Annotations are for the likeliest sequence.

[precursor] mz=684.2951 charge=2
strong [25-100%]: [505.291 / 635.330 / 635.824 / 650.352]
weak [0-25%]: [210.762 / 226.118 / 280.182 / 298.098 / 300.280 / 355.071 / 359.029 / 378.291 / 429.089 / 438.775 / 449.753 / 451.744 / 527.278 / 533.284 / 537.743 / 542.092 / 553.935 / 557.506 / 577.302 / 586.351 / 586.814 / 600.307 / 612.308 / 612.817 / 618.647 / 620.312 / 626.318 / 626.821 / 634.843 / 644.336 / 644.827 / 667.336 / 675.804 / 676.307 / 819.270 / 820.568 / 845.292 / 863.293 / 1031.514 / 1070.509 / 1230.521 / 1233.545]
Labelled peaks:
505.29	y4
298.10	b2
863.29	b7
1230.52	y10
1070.51	y9
280.18	y2
845.29	b7-H2O
Best match: HC[+57.0215]DDSFTPQEK[+4.0251]
Conf.: moderate, 65%
Could also be: none
Neutral mass: 1366.576 Da

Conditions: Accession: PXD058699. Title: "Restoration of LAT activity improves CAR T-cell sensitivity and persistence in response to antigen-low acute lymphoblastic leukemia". Biological source: Homo sapiens. Conditions of this sample: strain: Jurkat (CD22BBz CAR clone) co-incubated with NALM6; material: cells; time: 15 min co-incubation; extract: phosphopeptides (TiO2 and Fe-NTA enrichment); fraction: high pH fraction 5. Proteins were subjected to digestion with trypsin. How were the spectra acquired? On Q Exactive HF-X, using HCD.